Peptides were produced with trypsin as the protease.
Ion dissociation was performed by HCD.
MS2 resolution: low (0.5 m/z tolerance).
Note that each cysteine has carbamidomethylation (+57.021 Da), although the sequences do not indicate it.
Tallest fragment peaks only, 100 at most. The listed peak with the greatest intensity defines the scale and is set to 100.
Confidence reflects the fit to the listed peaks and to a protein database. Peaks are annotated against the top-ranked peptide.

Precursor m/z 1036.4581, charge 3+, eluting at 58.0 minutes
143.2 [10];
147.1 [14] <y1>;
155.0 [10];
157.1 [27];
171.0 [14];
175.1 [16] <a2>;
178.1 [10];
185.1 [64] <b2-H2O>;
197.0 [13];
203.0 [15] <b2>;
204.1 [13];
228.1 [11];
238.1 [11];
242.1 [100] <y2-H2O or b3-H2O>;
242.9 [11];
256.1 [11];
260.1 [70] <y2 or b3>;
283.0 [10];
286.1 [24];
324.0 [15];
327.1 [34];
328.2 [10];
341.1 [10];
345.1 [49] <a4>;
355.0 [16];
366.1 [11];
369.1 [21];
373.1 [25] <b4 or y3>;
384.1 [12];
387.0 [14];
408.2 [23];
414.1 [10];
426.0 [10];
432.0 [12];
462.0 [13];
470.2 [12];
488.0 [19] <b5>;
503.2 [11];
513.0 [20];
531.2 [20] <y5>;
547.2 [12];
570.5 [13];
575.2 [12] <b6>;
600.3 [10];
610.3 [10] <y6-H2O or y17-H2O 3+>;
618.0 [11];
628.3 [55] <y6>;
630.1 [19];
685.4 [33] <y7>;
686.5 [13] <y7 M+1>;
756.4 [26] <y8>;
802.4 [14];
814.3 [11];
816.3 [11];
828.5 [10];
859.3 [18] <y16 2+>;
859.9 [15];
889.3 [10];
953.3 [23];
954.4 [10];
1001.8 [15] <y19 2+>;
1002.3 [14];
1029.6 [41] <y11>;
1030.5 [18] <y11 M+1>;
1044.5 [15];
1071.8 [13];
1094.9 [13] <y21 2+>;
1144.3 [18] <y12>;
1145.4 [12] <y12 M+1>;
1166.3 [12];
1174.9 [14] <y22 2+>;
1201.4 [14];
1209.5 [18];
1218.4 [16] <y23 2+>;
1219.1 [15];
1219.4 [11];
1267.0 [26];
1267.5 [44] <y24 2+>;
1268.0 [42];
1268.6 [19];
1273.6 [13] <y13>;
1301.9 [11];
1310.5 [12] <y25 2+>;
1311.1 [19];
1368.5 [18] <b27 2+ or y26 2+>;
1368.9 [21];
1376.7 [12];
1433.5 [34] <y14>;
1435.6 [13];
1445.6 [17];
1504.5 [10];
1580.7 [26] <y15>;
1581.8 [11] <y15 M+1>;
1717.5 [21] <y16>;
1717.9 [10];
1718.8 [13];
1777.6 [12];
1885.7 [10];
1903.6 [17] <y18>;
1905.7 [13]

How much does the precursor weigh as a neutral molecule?
The calculation (m/z − 1.00728) × 3 returns 3106.352 Da.

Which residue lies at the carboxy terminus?
Lysine (K)

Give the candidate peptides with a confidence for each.
DSGIDSPSCSVVGEHFCEDSGEAGPGTIIK (very high, 99%)

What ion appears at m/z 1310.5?
m/z 1310.5 is due to y25 2+, that is, the last 25 residues (SPSCSVVGEHFCEDSGEAGPGTIIK), charge 2+.